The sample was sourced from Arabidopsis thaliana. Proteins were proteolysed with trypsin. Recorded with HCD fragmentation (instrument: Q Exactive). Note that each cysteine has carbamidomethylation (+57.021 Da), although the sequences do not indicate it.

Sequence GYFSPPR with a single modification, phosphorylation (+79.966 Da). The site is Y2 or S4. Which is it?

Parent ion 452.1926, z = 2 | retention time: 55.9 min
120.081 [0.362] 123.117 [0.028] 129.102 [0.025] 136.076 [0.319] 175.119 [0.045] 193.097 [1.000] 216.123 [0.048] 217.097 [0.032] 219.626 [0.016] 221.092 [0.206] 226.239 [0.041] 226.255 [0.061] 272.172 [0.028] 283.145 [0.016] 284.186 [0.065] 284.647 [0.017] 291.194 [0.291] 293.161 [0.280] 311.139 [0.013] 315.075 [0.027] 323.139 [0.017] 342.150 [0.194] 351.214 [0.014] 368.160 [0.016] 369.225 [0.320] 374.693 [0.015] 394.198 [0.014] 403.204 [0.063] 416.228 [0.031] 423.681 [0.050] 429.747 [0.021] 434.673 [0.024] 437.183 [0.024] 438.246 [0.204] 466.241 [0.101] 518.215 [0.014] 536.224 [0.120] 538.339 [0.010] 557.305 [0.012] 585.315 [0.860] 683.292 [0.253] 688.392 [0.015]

Modification site S4, peptide GYFS[Phospho]PPR. Checked against b2 at 221.092, y5(2+) at 342.150 and y5 at 683.292: S4 fits, no fit for Y2.

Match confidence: high
What each peak is: 175.119 [y1], 272.172 [y2], 369.225 [y3], 536.224 [y4], 683.292 [y5], 342.150 [y5(2+)], 423.681 [y6(2+)], 221.092 [b2], 368.160 [b3], 351.214 [y3-18], 438.246 [y4-98], 518.215 [y4-18], 219.626 [y4-98(2+)], 585.315 [y5-98], 293.161 [y5-98(2+)], 374.693 [y6-98(2+)], 437.183 [b4-98], 193.097 [a2], 403.204 [precursor-98(2+)], 283.145 [int YF-28], 311.139 [int YF], 315.075 [int FS[Phospho]], 120.081 [imm. F], 136.076 [imm. Y]